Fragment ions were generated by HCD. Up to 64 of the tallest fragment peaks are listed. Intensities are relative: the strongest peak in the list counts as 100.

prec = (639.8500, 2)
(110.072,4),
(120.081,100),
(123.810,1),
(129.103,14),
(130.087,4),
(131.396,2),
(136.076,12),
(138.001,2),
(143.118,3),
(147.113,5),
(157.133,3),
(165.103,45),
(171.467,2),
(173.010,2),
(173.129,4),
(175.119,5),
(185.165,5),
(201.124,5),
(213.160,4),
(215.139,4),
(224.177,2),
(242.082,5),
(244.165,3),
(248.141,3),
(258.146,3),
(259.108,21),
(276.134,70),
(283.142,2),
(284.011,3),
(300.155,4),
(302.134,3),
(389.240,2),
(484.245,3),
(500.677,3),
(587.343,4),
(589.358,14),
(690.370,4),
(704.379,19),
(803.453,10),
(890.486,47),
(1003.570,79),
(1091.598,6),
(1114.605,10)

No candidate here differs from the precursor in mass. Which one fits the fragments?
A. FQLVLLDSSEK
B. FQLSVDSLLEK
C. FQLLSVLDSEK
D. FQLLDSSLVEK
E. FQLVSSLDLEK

B, that is, FQLSVDSLLEK. Matched b and y ions: 4 for A, 8 for B, 5 for C, 4 for D and 6 for E.

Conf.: very likely
Assignments: 147.113 (y1), 389.240 (y3), 589.358 (y5), 704.379 (y6), 803.453 (y7), 890.486 (y8), 1003.570 (y9), 276.134 (b2), 129.103 (y1-H2O), 130.087 (y1-NH3), 258.146 (y2-H2O), 1114.605 (y10-NH3), 259.108 (b2-NH3), 248.141 (a2), 173.129 (internal LS-CO), 201.124 (internal LS), 302.134 (internal SVD), 120.081 (imm. F)